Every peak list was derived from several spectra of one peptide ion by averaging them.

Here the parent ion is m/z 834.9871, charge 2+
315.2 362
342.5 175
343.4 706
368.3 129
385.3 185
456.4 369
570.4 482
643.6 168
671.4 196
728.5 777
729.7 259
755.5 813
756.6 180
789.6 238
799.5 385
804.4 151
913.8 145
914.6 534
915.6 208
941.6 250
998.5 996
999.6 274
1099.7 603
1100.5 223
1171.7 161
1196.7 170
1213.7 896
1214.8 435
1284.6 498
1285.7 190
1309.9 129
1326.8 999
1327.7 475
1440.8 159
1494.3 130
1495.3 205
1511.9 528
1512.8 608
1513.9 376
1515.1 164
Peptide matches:
1) [+229.1629]-LLNTGVSPC[+57.0215]LPLR (prob. 0.75)
2) [+229.1629]-LINTGVSPC[+57.0215]LPLR (prob. 0.20)
Peak assignments for the leading candidate: 1326.8 (y12); 998.5 (y9); 1213.7 (y11); 755.5 (y6); 728.5 (b5); 343.4 (b1); 1099.7 (y10); 914.6 (b7); 570.4 (b3); 1327.7 (y12 isotope); 1214.8 (y11 isotope); 456.4 (b2); 315.2 (a1); 999.6 (y9 isotope); 729.7 (b5 isotope); 941.6 (y8); 1100.5 (y10 isotope); 915.6 (b7 isotope); 671.4 (b4); 385.3 (y3); 756.6 (y6 isotope); 1196.7 (y11-NH3); 643.6 (a4); 1171.7 (b9); 368.3 (y3-NH3)

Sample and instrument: Sample source (organism): Zea mays. The fragmentation method was CID. The fragment scans are low resolution (about ±0.5 m/z).